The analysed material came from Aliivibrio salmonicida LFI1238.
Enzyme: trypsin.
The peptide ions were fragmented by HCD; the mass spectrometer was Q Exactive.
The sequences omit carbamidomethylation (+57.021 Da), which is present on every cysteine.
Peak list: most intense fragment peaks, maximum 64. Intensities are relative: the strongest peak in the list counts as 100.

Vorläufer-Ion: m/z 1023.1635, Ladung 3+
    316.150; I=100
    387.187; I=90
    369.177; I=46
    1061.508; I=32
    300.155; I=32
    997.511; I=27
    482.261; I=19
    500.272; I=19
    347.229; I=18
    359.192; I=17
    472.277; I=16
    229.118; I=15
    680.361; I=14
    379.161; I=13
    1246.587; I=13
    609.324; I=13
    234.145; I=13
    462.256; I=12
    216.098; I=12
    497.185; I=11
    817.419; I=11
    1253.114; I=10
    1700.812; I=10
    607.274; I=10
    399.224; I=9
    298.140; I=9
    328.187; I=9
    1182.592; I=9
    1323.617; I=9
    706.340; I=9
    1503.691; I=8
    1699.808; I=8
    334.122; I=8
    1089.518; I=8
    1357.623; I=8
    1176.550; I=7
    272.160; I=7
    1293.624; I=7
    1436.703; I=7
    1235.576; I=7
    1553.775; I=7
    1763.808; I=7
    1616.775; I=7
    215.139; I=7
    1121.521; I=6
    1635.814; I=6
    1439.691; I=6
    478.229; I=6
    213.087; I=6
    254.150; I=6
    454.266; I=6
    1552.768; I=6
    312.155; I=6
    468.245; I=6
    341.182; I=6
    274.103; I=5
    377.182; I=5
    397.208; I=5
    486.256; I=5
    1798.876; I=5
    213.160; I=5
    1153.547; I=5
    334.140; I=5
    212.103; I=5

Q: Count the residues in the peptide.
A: Peptide length = 27 residues.

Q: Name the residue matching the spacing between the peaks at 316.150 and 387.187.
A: The gap equals 71.037 and corresponds to alanine (A), which has a residue mass of 71.037.

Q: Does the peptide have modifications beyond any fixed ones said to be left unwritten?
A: Yes, as follows: oxidation on M13 and oxidation on M20.

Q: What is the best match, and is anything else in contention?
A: SIDAIVDITNYVM(ox)LEQGQPM(ox)HAFDLSK
Probability correct: 0.99
Not ruled out: none found

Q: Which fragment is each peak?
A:
- y2, 234.145
- y3, 347.229
- y4, 462.256
- y5, 609.324
- y6, 680.361
- y7, 817.419
- y9, 1061.508
- y11, 1246.587
- y13, 1503.691
- y14, 1616.775
- y15, 1763.808
- b3, 316.150
- b4, 387.187
- b5, 500.272
- y9-CH4SO, 997.511
- y11-CH4SO, 1182.592
- y12-NH3, 1357.623
- y13-CH4SO, 1439.691
- y14-CH4SO, 1552.768
- y15-CH4SO, 1699.808
- y16-CH4SO, 1798.876
- b3-H2O, 298.140
- b4-H2O, 369.177
- b5-H2O, 482.261
- a4, 359.192
- a5, 472.277
- int. IV, 213.160
- int. IT, 215.139
- int. TN, 216.098
- int. ID, 229.118
- int. IDA, 300.155
- int. IVD, 328.187
- int. AFD, 334.140
- int. NYV, 377.182
- int. TNY, 379.161
- int. DAIV, 399.224
- int. TNYV, 478.229
- y14-CH4SO isotope, 1553.775
- y15-CH4SO isotope, 1700.812

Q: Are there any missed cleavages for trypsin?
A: It has none.